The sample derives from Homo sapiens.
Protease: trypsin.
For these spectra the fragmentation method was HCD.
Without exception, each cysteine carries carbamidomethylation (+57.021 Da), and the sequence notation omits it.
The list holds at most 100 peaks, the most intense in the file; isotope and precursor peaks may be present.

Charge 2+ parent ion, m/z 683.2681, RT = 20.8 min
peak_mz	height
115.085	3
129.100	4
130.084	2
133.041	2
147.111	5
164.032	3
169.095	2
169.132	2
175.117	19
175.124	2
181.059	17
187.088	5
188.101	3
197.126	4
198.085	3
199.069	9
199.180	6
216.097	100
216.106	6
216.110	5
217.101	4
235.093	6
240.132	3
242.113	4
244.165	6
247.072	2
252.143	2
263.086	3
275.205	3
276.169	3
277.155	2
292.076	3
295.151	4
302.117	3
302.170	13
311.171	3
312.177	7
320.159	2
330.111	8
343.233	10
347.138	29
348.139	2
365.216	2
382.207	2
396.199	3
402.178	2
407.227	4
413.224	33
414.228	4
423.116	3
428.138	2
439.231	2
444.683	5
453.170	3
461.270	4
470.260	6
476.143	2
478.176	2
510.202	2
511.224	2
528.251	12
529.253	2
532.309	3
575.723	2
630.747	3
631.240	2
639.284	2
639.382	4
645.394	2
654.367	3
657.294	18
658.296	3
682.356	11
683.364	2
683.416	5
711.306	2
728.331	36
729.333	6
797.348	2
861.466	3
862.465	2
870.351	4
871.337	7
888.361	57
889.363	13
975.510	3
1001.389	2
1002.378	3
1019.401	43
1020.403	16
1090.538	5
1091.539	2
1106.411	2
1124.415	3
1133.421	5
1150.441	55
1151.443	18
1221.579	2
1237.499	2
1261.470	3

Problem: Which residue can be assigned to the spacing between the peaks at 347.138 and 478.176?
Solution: The gap comes to 131.038. The residue that fits is methionine (M), residue mass 131.040.

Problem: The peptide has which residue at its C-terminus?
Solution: That is arginine (R).

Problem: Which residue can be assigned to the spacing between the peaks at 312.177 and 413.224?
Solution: The interval measures 101.047 and matches threonine (T), residue mass 101.048.

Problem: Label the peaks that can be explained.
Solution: 175.12 [y1 +R] | 312.18 [y2 +H] | 413.22 [y3 +T] | 528.25 [y4 +D] | 657.29 [y5 +E] | 728.33 [y6 +A] | 888.36 [y7 +C] | 444.68 [y7++] | 1019.40 [y8 +M] | 510.20 [y8++] | 1150.44 [y9 +M] | 575.72 [y9++] | 216.10 [b2 +SQ] | 347.14 [b3 +M] | 478.18 [b4 +M] | 295.15 [y2-NH3] | 396.20 [y3-NH3] | 511.22 [y4-NH3] | 639.28 [y5-H2O] | 711.31 [y6-NH3] | 870.35 [y7-H2O] | 871.34 [y7-NH3] | 1001.39 [y8-H2O] | 1002.38 [y8-NH3] | 1133.42 [y9-NH3] | 1261.47 [y10-NH3] | 630.75 [y10-H2O++] | 631.24 [y10-NH3++] | 198.09 [b2-H2O] | 199.07 [b2-NH3] | 330.11 [b3-NH3] | 188.10 [a2] | 235.09 [internal MM-CO] | 263.09 [internal MM] | 292.08 [internal MC] | 423.12 [internal MMC] | 476.14 [internal CAED] | 133.04 [Imm-C(cam)] | 217.10 [b2 M+1] | 348.14 [b3 M+1] | 414.23 [y3 M+1] | 529.25 [y4 M+1] | 658.30 [y5 M+1] | 729.33 [y6 M+1] | 889.36 [y7 M+1] | 1020.40 [y8 M+1] | 1151.44 [y9 M+1]

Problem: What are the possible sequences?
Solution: SQMMCAEDTHR
Estimated confidence: confident, 99%